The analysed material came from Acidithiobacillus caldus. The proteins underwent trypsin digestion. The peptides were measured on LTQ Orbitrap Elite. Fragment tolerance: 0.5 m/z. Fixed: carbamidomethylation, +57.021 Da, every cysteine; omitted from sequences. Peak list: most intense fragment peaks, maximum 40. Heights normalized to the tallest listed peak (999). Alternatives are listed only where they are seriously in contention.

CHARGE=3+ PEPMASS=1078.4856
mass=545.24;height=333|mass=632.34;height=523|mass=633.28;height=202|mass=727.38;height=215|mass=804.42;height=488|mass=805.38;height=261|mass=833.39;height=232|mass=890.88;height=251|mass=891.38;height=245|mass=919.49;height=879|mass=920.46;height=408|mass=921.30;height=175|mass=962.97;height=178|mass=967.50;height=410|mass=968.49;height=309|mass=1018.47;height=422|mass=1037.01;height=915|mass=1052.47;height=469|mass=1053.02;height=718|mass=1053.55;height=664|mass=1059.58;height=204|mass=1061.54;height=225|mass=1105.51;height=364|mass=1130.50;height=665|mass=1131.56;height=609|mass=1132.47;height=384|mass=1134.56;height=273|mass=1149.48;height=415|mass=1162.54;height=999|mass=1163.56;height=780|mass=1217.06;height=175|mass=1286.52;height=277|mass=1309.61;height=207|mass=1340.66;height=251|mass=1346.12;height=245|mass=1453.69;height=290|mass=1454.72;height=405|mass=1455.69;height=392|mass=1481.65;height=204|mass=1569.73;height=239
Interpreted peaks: 545.24 is y5, 632.34 is y6, 633.28 is y6 iso1, 727.38 is b12^2+, 804.42 is y8, 805.38 is y8 iso1, 833.39 is y17^2+, 890.88 is y18^2+, 919.49 is y9, 920.46 is y9 iso1, 962.97 is b17^2+, 967.50 is b8, 968.49 is b8 iso1, 1018.47 is y10, 1052.47 is y21^2+, 1105.51 is y11, 1130.50 is b9, 1162.54 is y12, 1163.56 is y12 iso1, 1309.61 is y13, 1340.66 is b11, 1453.69 is b12
Likeliest peptide: MAQDFSMRYPLIDGQGNFGSVDGDSPAAMR
Match confidence: strong, 90%
Molecular formula: C137H209N39O46S3 | Monoisotopic mass: 3232.4376 Da | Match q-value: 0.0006 | Order taken from the database: M1-R8, P10-L11, G14-N17, G23-D24, P26-R30